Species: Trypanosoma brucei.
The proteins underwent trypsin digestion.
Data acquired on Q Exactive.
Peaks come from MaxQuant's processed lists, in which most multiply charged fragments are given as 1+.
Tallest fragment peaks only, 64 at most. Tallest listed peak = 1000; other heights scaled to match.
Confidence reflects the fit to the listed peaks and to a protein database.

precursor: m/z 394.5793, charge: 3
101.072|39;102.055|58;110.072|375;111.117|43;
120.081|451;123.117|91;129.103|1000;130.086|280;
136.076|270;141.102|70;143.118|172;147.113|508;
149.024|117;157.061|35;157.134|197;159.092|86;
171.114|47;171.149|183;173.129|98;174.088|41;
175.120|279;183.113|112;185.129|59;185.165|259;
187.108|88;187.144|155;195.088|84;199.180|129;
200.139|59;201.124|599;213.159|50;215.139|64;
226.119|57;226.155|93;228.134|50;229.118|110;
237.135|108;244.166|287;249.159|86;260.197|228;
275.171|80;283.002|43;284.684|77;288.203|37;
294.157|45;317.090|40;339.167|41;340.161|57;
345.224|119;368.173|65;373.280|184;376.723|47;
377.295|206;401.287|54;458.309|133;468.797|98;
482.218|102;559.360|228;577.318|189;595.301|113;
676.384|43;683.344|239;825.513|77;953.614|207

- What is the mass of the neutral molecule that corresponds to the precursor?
  The calculation (m/z − 1.00728) × 3 returns 1180.716 Da.

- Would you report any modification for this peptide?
  No modification to report.

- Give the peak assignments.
  y1+	147.113
y2+	260.197
y3+	373.280
y3++	187.144
y7+	825.513
y8+	953.614
b2+	229.118
y1-H2O+	129.103
y1-NH3+	130.086
y8-NH3++	468.797
a2+	201.124
internal-PQN	340.161
imm. Q	101.072

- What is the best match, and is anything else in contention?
  DLKPQNILLK
Confidence: fairly confident, 95%
Alternatives: none close

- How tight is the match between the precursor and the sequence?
  Since the calculated m/z is 394.5799, the error works out to -1.6 ppm.

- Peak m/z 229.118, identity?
  It is b2+ at m/z 229.118: the first 2 residues (DL), charge 1+.